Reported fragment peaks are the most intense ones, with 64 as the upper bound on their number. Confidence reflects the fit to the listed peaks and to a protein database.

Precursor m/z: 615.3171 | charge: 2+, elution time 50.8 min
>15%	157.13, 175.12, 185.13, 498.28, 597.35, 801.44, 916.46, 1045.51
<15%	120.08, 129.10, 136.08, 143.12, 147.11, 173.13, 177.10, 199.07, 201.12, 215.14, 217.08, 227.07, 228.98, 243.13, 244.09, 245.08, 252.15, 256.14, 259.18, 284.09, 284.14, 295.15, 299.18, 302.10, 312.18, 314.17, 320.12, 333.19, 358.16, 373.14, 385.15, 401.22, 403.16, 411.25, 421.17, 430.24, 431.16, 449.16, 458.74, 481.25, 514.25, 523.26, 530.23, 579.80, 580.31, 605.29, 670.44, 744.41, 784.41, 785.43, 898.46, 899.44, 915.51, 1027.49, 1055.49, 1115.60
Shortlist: {"AIEDGFVSVHR": "99%"}
Chemical formula: C54H84N16O17; Calculated monoisotopic mass: 1228.6200 Da; Mass error: -0.3 ppm; Observed mass: 1228.620 Da; Cleavage: one end was not made by the enzyme; Stretches of unproven order: none
Peak annotations: 120.08 is imm(F) | 157.13 is a2 | 175.12 is y1 | 185.13 is b2 | 215.14 is internal IE-CO | 217.08 is internal ED-CO | 227.07 is internal ED-H2O | 243.13 is internal IE | 245.08 is internal ED | 284.09 is internal EDG-H2O | 295.15 is y2-NH3 | 299.18 is y5++ | 302.10 is internal EDG | 312.18 is y2 | 314.17 is b3 | 320.12 is internal DGF | 358.16 is internal IED | 401.22 is y7++ | 411.25 is y3 | 449.16 is internal EDGF | 458.74 is y8++ | 481.25 is y4-NH3 | 498.28 is y4 | 514.25 is y9-H2O++ | 523.26 is y9++ | 579.80 is y10++ | 597.35 is y5 | 744.41 is y6 | 784.41 is y7-NH3 | 801.44 is y7 | 899.44 is y8-NH3 | 916.46 is y8 | 1027.49 is y9-H2O | 1045.51 is y9

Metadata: Sample details: organism: Metallosphaera javensis; material: whole cells; treatment: none (host monoculture). The digestion used trypsin. Fragmentation by HCD; spectra measured on Orbitrap Exploris 480.